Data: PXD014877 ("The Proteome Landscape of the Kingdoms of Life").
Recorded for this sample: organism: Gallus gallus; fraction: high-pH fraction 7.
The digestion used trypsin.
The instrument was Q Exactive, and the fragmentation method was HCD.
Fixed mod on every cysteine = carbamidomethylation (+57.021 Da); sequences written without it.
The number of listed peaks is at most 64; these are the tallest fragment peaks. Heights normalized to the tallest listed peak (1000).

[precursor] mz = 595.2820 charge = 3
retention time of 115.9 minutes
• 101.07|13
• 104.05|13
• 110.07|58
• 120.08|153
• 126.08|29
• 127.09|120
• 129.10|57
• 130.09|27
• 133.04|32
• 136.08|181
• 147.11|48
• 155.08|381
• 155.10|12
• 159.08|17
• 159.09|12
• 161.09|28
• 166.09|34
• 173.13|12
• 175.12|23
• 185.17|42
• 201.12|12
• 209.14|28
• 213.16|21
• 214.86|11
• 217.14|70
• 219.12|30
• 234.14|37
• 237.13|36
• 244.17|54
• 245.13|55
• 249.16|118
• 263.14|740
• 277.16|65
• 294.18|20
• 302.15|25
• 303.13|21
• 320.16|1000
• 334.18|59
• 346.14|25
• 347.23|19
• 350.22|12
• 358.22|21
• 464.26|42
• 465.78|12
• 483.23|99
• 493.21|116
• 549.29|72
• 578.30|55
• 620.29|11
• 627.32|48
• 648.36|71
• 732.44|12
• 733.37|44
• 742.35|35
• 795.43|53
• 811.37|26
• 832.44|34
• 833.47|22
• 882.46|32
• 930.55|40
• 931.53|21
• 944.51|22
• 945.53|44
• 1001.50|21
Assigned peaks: 110.07 is imm H, 120.08 is imm F, 129.10 is y1-H2O, 130.09 is y1-NH3, 133.04 is imm C(cam), 136.08 is imm Y, 147.11 is y1, 209.14 is a2, 234.14 is y2, 237.13 is b2, 334.18 is internal SFV, 347.23 is y3, 350.22 is b3, 464.26 is b5, 549.29 is y5, 627.32 is b6, 648.36 is y6, 742.35 is b7, 795.43 is y7, 882.46 is y8
Proposed peptide: HVIGGYDCSFVSDLSK 99%
Molecular formula: C78H118N20O26S; Theoretical neutral mass: 1782.8247 Da; Mass error: -0.3 ppm; Organism: Gallus gallus; Precursor neutral mass: 1782.824 Da; Residues whose order the peaks leave open: H1-V2, S12-D13